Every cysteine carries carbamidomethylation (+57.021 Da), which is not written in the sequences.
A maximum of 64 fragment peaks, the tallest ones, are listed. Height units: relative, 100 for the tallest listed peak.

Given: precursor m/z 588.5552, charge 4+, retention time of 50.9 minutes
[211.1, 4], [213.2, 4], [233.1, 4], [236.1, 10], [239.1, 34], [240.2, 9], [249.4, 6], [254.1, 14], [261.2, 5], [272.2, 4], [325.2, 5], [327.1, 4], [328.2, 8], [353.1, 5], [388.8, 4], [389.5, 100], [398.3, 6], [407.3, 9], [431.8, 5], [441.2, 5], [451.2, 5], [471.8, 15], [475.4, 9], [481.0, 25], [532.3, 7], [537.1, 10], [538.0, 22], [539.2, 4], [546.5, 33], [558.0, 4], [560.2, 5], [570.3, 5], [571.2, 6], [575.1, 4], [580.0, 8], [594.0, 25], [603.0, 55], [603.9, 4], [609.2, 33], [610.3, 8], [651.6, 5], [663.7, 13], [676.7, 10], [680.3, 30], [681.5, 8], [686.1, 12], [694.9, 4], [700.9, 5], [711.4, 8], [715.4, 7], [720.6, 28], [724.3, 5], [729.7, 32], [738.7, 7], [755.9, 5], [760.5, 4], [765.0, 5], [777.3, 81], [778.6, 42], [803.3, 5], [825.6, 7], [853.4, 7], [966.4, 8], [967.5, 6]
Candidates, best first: {"HTPLNIHFMLPSSVPAASFER": "99%"}
Mods: none
Elemental formula: C107H163N29O29S
Precursor mass error: +1.1 ppm
Backbone bonds with an ion: 11 of 20
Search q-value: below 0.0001
From protein: Adenine deaminase (adeC, P39761)
Location: 125-145
Taxon: Bacillus subtilis
Precursor neutral mass: 2350.192 Da
Peak labels: 389.5 y7^2 | 777.3 y7 | 603.0 b10^2 | 239.1 b2 | 609.2 y5 | 546.5 b9^2 | 680.3 y6 | 594.0 b10-H2O^2 | 481.0 b8^2 | 538.0 y4 | 686.1 b12-H2O^2 | 407.3 b7^2 | 681.5 y6 iso1 | 610.3 y5 iso1 | 451.2 y3 | 694.9 b12^2 | 539.2 y4 iso1 | 211.1 a2

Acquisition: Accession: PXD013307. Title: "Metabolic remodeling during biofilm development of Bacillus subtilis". The biological source of the sample is Bacillus subtilis subsp. subtilis NCIB 3610 = ATCC 6051 = DSM 10. Recorded for this sample: strain: NCIB 3610; material: pellicle biofilm cells; time: 32 h. Digestion was done with trypsin. Fragment ions were generated by HCD. Fragment m/z values are accurate only to about 0.5.